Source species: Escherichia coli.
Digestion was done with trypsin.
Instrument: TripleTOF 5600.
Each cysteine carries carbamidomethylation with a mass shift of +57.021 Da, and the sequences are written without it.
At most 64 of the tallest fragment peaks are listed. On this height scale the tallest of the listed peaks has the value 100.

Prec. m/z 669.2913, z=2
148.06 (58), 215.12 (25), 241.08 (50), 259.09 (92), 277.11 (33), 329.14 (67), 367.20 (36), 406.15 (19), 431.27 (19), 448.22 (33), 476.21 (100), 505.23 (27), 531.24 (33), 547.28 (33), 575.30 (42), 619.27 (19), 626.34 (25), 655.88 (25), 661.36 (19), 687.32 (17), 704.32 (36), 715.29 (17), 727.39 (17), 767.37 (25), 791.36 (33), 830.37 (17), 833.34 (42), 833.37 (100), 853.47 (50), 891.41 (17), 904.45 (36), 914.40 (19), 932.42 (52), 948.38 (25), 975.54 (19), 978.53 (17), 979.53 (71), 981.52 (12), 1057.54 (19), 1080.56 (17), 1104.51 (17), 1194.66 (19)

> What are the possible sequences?
[Dimethyl]-DANFVEEVEEE
Probability: 90%

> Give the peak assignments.
148.06: y1, 259.09: y2-H2O, 329.14: b3, 406.15: y3, 476.21: b4, 505.23: int(FVEE), 704.32: b6, 833.37: b7, 932.42: b8